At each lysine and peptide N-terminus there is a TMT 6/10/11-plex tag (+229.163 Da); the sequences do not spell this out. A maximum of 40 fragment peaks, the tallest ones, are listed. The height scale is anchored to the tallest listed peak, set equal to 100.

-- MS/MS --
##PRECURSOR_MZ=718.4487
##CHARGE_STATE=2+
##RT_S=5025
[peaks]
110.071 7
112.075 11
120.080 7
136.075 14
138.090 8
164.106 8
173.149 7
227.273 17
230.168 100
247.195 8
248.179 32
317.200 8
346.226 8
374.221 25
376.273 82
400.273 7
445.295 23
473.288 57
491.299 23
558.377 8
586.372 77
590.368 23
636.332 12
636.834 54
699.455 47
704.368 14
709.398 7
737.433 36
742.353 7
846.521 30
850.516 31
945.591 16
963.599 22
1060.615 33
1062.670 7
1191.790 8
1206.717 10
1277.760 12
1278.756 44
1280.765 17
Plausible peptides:
1) GSVIIFVDK, 0.99
Formula: C62[13C]8H116N12[15N]2O17
Error: -1.6 ppm
Share of listed intensity explained: 68%
Bond coverage: 7 of 8
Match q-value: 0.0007
Protein: Probable ATP-dependent RNA helicase DDX46 (DDX46, Q7L014)
Location: 620-628
Protein's organism: Homo sapiens
Termini: one end was not made by the enzyme
Order taken from the database: G1-S2
Identified fragments: 120.080 = immonium F | 230.168 = tag ion | 346.226 = a2 | 374.221 = b2 | 376.273 = y1 | 445.295 = a3 | 473.288 = b3 | 491.299 = y2 | 558.377 = a4 | 586.372 = b4 | 590.368 = y3 | 699.455 = b5 | 737.433 = y4 | 846.521 = b6 | 850.516 = y5 | 945.591 = b7 | 963.599 = y6 | 1060.615 = b8 | 1062.670 = y7

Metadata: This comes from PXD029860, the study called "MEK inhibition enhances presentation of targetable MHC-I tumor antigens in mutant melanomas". The sample was sourced from Homo sapiens. Protease used: trypsin. Instrument and fragmentation method: Orbitrap Exploris 480, HCD.